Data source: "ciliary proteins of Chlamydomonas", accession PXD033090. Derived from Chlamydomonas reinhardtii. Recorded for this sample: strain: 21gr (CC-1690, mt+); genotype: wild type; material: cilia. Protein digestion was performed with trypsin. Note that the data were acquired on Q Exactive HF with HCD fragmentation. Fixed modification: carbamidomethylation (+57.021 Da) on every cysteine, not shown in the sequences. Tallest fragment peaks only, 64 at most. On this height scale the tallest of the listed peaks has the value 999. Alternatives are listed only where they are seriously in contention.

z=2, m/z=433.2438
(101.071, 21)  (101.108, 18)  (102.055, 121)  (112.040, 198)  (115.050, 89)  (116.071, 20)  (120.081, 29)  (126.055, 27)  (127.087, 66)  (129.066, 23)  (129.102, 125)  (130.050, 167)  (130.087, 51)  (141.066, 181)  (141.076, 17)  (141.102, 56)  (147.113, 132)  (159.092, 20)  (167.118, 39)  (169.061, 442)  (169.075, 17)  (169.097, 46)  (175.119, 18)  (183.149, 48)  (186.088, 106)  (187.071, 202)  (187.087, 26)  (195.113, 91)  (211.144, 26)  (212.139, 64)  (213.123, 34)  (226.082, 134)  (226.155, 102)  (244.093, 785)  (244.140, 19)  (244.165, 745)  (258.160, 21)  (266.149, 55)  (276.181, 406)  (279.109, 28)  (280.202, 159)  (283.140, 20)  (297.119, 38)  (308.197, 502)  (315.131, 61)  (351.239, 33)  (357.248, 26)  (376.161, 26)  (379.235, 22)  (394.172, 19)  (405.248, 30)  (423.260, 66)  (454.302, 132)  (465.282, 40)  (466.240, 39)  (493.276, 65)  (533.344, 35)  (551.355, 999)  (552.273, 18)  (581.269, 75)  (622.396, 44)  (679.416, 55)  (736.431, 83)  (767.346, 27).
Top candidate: [+42.0106]-SGGAPPIPK
Probability correct: 99%
PTMs: acetylation on the N-terminus
Chemical formula: C39H64N10O12
Precursor mass error: +2.9 ppm
Backbone bonds with an ion: 8 of 8
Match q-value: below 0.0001
Observed mass: 864.473 Da
Stretches of unproven order: none
Fragment annotation:
m/z 147.113: y1
m/z 244.165: y2
m/z 357.248: y3
m/z 454.302: y4
m/z 551.355: y5
m/z 276.181: y5^2+
m/z 622.396: y6
m/z 679.416: y7
m/z 736.431: y8
m/z 130.050: b1
m/z 187.071: b2
m/z 244.093: b3
m/z 315.131: b4
m/z 129.102: y1-18
m/z 130.087: y1-17
m/z 226.155: y2-18
m/z 169.061: b2-18
m/z 226.082: b3-18
m/z 297.119: b4-18
m/z 394.172: b5-18
m/z 102.055: a1
m/z 101.071: internal-GA-28
m/z 115.050: internal-GG
m/z 129.066: internal-GA
m/z 141.102: internal-AP-28
m/z 167.118: internal-PP-28
m/z 169.097: internal-AP
m/z 183.149: internal-PI-28
m/z 186.088: internal-GGA
m/z 195.113: internal-PP
m/z 211.144: internal-PI
m/z 266.149: internal-APP
m/z 283.140: internal-GGAP
m/z 308.197: internal-PPI
m/z 379.235: internal-APPI
m/z 405.248: internal-PPIP
m/z 101.108: imm(K)